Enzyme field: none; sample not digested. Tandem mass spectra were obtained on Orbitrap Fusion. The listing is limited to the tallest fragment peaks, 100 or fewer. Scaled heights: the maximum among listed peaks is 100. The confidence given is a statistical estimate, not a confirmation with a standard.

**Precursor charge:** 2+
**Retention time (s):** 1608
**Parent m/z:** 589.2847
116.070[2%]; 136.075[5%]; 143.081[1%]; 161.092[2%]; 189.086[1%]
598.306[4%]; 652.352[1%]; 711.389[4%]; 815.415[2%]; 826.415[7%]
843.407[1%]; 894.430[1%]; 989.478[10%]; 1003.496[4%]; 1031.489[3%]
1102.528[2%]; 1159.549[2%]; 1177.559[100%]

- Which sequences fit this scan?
  STYDITRGHAG
How sure: near certain

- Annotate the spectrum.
  1177.559 is precursor | 989.478 is y9 | 826.415 is y8 | 136.075 is immonium Y | 711.389 is y7 | 1003.496 is a9 | 598.306 is y6 | 1031.489 is b9 | 1102.528 is b10 | 161.092 is a2 | 189.086 is b2 | 894.430 is b8

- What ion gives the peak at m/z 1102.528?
  m/z 1102.528, ion b10, the first 10 residues (STYDITRGHA), charge 1+.